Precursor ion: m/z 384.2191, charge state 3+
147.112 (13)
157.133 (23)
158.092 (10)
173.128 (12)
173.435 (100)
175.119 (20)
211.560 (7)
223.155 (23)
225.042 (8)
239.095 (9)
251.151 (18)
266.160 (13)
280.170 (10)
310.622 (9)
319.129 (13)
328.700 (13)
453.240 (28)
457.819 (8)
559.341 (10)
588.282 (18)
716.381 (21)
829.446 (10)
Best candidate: unassigned

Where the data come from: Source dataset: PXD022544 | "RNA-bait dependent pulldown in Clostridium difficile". The biological source of the sample is Clostridioides difficile 630. RNA-binding proteins of Clostridium difficile strain 630 were captured from cell lysate with biotinylated bait RNAs on streptavidin beads and identified by mass spectrometry. Sample conditions: strain: 630; material: cell lysate; extract: RNA-bait pull-down eluate (streptavidin beads). Protein digestion was performed with trypsin. Spectra from Orbitrap Fusion, fragmentation method HCD.